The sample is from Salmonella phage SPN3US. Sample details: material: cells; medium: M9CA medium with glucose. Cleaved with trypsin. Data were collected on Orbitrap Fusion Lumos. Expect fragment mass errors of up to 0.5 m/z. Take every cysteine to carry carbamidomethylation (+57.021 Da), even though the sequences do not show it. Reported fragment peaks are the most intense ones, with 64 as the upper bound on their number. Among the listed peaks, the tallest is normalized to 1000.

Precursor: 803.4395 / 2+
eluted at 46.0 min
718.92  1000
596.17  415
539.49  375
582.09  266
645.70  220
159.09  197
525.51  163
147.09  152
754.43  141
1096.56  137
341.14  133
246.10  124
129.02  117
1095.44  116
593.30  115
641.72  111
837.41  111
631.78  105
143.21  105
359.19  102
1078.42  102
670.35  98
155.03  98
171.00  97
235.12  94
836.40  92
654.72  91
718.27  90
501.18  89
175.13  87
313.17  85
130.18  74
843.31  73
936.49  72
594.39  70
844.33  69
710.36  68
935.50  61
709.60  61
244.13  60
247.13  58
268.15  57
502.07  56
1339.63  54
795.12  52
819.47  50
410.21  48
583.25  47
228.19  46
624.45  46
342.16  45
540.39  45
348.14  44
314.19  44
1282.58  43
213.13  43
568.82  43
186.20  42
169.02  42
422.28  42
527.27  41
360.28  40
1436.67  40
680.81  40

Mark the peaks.
y1 +K = 147.09, y2 +V = 246.10, y3 +L = 359.19, y5 +PH = 593.30, y7 +SR = 836.40, y8 +V = 935.50, y9 +C = 1095.44, y11++ +GW = 670.35, y12++ +P = 718.27, b2 +VA = 171.00, b3 +P = 268.15, b12++ = 680.81, y1-H2O = 129.02, y2-H2O = 228.19, y3-H2O = 341.14, y7-NH3 = 819.47, y9-NH3 = 1078.42, y9-H2O++ = 539.49, imm W = 159.09

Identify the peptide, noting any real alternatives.
  VAPGWCVSRPHLVK [99%]

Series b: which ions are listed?
b2, b3 and b12.

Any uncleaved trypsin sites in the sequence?
It has none.

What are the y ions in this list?
y1, y2, y3, y5, y7, y8, y9, y11 and y12.

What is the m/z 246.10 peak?
That's y2 at m/z 246.10, in other words the last 2 residues (VK), charge 1+.